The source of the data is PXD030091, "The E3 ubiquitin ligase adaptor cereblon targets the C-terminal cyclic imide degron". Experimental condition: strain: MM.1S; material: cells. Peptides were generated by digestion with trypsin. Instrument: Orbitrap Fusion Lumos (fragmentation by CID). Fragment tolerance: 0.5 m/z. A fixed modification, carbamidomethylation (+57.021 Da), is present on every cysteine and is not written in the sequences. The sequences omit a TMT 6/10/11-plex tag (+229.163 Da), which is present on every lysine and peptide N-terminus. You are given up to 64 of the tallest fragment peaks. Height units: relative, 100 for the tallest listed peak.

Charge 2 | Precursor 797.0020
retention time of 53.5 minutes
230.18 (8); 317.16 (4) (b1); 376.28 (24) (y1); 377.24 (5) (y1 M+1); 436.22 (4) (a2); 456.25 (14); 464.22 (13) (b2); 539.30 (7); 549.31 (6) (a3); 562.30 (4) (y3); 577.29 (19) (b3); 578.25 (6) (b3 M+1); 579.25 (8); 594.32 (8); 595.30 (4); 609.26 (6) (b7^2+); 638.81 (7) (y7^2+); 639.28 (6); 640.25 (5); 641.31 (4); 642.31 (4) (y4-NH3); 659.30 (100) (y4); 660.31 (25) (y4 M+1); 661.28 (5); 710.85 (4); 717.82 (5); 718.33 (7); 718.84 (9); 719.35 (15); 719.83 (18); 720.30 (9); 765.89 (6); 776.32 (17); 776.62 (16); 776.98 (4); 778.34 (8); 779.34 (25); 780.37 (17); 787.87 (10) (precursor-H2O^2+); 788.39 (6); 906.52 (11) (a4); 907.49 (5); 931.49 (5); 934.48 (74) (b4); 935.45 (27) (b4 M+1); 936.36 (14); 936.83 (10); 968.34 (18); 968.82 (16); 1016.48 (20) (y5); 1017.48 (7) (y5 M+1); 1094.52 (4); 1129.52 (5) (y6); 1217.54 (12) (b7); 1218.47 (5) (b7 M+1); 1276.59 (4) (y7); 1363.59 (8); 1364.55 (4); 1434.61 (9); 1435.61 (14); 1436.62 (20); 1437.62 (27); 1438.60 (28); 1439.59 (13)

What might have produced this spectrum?
1. SFLKPGEK (confidence 0.99)